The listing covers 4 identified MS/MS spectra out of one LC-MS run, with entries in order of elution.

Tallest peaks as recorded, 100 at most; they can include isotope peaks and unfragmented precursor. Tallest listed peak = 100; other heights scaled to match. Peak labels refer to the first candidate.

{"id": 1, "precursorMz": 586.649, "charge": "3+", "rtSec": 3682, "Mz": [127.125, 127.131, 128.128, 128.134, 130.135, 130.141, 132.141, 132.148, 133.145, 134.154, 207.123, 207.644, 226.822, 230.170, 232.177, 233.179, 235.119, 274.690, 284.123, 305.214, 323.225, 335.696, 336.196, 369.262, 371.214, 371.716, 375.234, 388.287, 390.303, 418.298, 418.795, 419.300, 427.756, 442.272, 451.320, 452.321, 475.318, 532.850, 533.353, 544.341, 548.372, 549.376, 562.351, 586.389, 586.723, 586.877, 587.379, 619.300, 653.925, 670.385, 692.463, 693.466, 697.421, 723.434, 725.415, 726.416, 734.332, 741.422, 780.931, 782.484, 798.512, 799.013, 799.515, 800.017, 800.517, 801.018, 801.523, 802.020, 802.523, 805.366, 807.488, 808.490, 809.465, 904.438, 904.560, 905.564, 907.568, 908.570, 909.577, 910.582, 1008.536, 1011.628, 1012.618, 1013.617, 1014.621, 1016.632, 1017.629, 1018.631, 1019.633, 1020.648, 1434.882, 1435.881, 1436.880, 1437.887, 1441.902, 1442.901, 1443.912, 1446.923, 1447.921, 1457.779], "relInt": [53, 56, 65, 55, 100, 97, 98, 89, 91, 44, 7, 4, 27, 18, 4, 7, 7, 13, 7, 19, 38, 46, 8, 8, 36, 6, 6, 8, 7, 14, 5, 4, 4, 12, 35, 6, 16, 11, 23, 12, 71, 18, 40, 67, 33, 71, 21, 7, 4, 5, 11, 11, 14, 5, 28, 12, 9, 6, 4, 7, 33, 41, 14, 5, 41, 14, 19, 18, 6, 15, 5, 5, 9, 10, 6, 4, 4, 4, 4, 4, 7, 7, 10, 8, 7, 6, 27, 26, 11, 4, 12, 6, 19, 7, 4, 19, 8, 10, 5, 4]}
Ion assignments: 127.125 [reporter ion] | 127.131 [reporter ion] | 128.128 [reporter ion] | 128.134 [reporter ion] | 130.135 [reporter ion] | 130.141 [reporter ion] | 132.141 [reporter ion] | 132.148 [reporter ion] | 133.145 [reporter ion] | 134.154 [reporter ion] | 305.214 [intact tag] | 335.696 [b3 2+] | 336.196 [b3 2+ isotope] | 371.214 [b4 2+] | 371.716 [b4 2+ isotope] | 375.234 [y3] | 427.756 [b5 2+] | 442.272 [b1] | 619.300 [y5] | 670.385 [b3] | 734.332 [y6] | 741.422 [b4] | 805.366 [y7] | 904.438 [y8]
Best hit: (tmtpro)-HLDALVADEDLSR - confident
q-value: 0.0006 | Stretches of unproven order: L2-D3, E9-D10, L11-R13

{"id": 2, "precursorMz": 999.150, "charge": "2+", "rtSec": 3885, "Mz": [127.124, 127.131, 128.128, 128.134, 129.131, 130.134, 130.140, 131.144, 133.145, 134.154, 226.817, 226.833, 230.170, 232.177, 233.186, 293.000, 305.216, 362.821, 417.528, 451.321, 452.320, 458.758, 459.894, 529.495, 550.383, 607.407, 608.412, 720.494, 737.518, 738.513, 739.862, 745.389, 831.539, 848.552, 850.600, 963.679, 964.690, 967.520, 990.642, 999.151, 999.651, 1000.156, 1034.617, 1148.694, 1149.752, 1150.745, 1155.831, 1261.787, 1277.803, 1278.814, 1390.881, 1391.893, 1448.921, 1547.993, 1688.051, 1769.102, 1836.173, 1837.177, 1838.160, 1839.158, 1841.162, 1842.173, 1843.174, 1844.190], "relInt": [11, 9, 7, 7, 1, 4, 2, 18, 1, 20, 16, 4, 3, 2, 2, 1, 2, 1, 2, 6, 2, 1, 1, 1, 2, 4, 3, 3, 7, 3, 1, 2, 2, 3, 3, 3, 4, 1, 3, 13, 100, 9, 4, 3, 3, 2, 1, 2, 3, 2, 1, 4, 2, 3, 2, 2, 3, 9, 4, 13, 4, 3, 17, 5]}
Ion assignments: 127.124 [reporter ion] | 127.131 [reporter ion] | 128.128 [reporter ion] | 128.134 [reporter ion] | 129.131 [reporter ion] | 130.134 [reporter ion] | 130.140 [reporter ion] | 131.144 [reporter ion] | 133.145 [reporter ion] | 134.154 [reporter ion] | 305.216 [intact tag] | 451.321 [y1] | 452.320 [y1 isotope] | 550.383 [y2] | 607.407 [y3] | 720.494 [y4] | 737.518 [b1] | 831.539 [y5-NH3] | 848.552 [y5] | 850.600 [b2] | 963.679 [b3] | 990.642 [parent-NH3 2+] | 999.151 [parent 2+] | 1034.617 [y7] | 1149.752 [b5] | 1277.803 [b6] | 1278.814 [b6 isotope] | 1390.881 [b7]
Best hit: (tmtpro)-K(tmtpro)IIGEQLGVK(tmtpro) - confident
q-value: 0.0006 | Stretches of unproven order: G4-E5

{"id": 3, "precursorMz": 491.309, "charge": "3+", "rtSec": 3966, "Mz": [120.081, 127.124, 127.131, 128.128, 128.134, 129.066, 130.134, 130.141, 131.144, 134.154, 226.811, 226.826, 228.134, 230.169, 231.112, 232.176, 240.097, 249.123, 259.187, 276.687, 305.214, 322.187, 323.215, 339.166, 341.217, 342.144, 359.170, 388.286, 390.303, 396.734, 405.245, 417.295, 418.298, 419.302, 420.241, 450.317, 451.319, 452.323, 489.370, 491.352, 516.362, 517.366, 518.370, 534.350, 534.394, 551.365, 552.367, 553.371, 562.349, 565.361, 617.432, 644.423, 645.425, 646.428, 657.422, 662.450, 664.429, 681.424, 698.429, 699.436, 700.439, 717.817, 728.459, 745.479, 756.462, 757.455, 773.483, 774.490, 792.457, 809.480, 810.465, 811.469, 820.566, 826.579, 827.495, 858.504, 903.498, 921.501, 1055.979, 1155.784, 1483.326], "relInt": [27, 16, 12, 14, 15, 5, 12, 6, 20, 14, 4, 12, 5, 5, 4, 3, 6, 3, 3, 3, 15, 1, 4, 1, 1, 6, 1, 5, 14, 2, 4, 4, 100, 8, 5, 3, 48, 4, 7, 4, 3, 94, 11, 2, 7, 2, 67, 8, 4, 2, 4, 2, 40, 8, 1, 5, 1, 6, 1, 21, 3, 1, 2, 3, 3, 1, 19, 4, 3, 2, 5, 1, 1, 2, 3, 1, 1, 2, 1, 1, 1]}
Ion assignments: 120.081 [Imm-F] | 127.124 [reporter ion] | 127.131 [reporter ion] | 128.128 [reporter ion] | 128.134 [reporter ion] | 130.134 [reporter ion] | 130.141 [reporter ion] | 131.144 [reporter ion] | 134.154 [reporter ion] | 228.134 [internal VQ] | 231.112 [internal FT-H2O] | 249.123 [internal FT] | 276.687 [y2 2+] | 305.214 [intact tag] | 341.217 [y3-H2O 2+] | 390.303 [a1] | 405.245 [y4-H2O 2+] | 418.298 [b1] | 419.302 [b1 isotope] | 451.319 [y1] | 452.323 [y1 isotope] | 489.370 [a2] | 517.366 [b2] | 518.370 [b2 isotope] | 552.367 [y2] | 553.371 [y2 isotope] | 617.432 [a3] | 645.425 [b3] | 646.428 [b3 isotope] | 681.424 [y3-H2O] | 699.436 [y3] | 700.439 [y3 isotope] | 756.462 [b4-NH3] | 773.483 [b4] | 774.490 [b4 isotope] | 809.480 [y4-H2O] | 810.465 [y4-NH3] | 811.469 [y4-NH3 isotope] | 827.495 [y4]
Best hit: (tmtpro)-LVQQFTK(tmtpro) - confident
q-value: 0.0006 | Stretches of unproven order: none

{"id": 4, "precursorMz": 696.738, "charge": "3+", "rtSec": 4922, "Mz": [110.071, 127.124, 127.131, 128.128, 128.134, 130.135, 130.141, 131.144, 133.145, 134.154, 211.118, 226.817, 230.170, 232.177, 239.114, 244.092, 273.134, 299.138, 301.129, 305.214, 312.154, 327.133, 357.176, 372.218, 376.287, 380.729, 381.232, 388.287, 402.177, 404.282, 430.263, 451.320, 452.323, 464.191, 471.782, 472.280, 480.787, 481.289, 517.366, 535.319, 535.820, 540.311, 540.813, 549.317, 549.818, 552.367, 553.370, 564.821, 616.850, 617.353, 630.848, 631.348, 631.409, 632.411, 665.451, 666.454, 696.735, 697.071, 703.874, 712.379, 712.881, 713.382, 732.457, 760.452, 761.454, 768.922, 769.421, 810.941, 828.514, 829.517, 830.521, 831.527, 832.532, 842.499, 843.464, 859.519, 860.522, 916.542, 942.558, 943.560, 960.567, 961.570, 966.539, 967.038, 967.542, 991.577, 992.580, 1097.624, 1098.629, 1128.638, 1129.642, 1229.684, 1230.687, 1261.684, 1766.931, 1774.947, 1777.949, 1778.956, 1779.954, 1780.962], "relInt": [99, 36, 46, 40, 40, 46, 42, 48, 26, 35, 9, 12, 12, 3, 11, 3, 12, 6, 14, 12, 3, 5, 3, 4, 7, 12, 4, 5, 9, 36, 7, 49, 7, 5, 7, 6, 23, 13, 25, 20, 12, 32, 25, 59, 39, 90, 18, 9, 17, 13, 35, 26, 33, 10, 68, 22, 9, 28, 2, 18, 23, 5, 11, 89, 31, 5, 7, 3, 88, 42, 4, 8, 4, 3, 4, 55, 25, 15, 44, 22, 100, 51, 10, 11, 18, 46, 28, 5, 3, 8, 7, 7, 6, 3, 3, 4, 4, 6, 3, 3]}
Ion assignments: 110.071 [Imm-H] | 127.124 [reporter ion] | 127.131 [reporter ion] | 128.128 [reporter ion] | 128.134 [reporter ion] | 130.135 [reporter ion] | 130.141 [reporter ion] | 131.144 [reporter ion] | 133.145 [reporter ion] | 134.154 [reporter ion] | 211.118 [internal TH-CO] | 239.114 [internal TH] | 244.092 [internal NE] | 273.134 [internal HY-CO] | 299.138 [internal YY-CO] | 301.129 [internal HY] | 305.214 [intact tag] | 327.133 [internal YY] | 357.176 [internal LNE] | 376.287 [a1] | 402.177 [internal THY] | 404.282 [b1] | 451.320 [y1] | 452.323 [y1 isotope] | 464.191 [internal HYY] | 517.366 [b2] | 540.311 [b7-H2O 2+] | 540.813 [b7-H2O 2+ isotope] | 549.317 [b7 2+] | 549.818 [b7 2+ isotope] | 552.367 [y2] | 553.370 [y2 isotope] | 564.821 [y6 2+] | 630.848 [b8 2+] | 631.348 [b8 2+ isotope] | 631.409 [b3] | 632.411 [b3 isotope] | 665.451 [y3] | 666.454 [y3 isotope] | 696.735 [parent 3+] | 712.379 [b9 2+] | 712.881 [b9 2+ isotope] | 713.382 [b9 2+ 2nd isotope] | 732.457 [a4] | 760.452 [b4] | 761.454 [b4 isotope] | 768.922 [b10 2+] | 769.421 [b10 2+ isotope] | 828.514 [y4] | 829.517 [y4 isotope] | 830.521 [y4 2nd isotope] | 831.527 [a5] | 832.532 [a5 isotope] | 842.499 [b5-NH3] | 859.519 [b5] | 860.522 [b5 isotope] | 942.558 [b6-H2O] | 943.560 [b6-H2O isotope] | 960.567 [b6] | 961.570 [b6 isotope] | 991.577 [y5] | 992.580 [y5 isotope] | 1097.624 [b7] | 1098.629 [b7 isotope] | 1128.638 [y6] | 1129.642 [y6 isotope] | 1229.684 [y7] | 1230.687 [y7 isotope]
Best hit: (tmtpro)-VLNEVTHYYLTK(tmtpro) - confident
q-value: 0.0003 | Stretches of unproven order: none

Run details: Enzyme: trypsin. Instrument = Orbitrap Fusion Lumos.